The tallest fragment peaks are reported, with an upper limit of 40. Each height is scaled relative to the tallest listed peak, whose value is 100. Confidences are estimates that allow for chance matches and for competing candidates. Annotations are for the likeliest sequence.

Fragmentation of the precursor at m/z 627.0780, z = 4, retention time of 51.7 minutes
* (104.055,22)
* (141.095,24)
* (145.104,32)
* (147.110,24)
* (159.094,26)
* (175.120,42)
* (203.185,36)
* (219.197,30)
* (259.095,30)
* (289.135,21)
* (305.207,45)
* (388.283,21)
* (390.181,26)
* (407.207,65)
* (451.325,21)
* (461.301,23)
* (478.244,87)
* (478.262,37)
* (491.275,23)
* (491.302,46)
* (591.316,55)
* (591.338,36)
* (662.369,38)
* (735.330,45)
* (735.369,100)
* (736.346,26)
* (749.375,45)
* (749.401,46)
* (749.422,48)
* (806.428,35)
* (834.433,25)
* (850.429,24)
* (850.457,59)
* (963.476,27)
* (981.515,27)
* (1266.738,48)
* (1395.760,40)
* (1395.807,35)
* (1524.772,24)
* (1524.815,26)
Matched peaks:
| m/z | ion |
|---|---|
| 735.369 | b3 |
| 478.244 | y4 |
| 407.207 | y3 |
| 850.457 | y8 |
| 1266.738 | b5 |
| 749.401 | y7 |
| 175.120 | y1 |
| 1395.760 | b6 |
| 662.369 | y6 |
| 591.338 | y5 |
| 259.095 | int EE |
| 963.476 | y9-H2O |
| 1524.815 | b7 |
| 159.094 | imm. W |
| 390.181 | y3-NH3 |
| 834.433 | b4 |
| 104.055 | imm. M |
| 289.135 | y2-NH3 |
Leading candidate: [iTRAQ8plex]-WEDVK[iTRAQ8plex]EEMTSALATMR
Confidence in the match: firm, 99%
Alternatives: none
Molecular formula: C94[13C]14H177N27[15N]2O34S2 | Theoretical neutral mass: 2504.2865 Da | Explained intensity: 51% | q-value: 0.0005 | Protein: non-specific serine/threonine protein kinase (MAPKAPK2, A0ABI7W779) | Organism: Felis catus | Observed mass: 2504.283 Da

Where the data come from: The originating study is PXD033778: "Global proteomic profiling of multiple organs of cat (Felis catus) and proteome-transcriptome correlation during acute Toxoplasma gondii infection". Sample origin: Felis catus. Experimental condition: time: 7 days post-infection. The proteins had been digested by trypsin. MS used: TripleTOF 5600.